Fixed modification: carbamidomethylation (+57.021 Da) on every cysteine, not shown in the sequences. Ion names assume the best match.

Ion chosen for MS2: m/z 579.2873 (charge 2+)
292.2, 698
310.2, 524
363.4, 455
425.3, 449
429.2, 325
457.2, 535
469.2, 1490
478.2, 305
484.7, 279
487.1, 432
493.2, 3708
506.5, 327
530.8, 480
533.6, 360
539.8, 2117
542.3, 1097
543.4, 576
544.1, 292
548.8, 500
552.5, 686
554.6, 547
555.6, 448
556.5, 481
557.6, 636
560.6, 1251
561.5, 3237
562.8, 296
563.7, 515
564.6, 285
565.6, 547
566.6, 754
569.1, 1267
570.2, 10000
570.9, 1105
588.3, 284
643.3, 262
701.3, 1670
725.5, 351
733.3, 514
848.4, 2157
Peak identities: 493.2 is y8²⁺, 848.4 is y7, 701.3 is y6, 292.2 is b3-H2O, 457.2 is b4, 310.2 is b3, 733.3 is b6, 425.3 is y4, 429.2 is a4, 588.3 is y5
Peptide call: GDHFLYTNGK(+6.02) (99%)
Modified residues: a heavy SILAC label on K10
Chemical formula: C46[13C]6H74N14O16
Monoisotopic mass: 1156.5609 Da
Precursor error: -0.7 ppm
Intensity explained: 26%
Bonds covered: 5 of 9
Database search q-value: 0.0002
Protein: WD repeat-containing protein 1 (Wdr1, O88342)
Position in protein: 29-38

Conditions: Sample organism: Mus musculus. Conditions of this sample: strain: TtT/GF; material: cultured cells; silac mix: vehicle (light) and TGFβ (heavy); fraction: fraction 16. enzyme=trypsin. The data come from LTQ Orbitrap. Fragment m/z values are accurate only to about 0.5.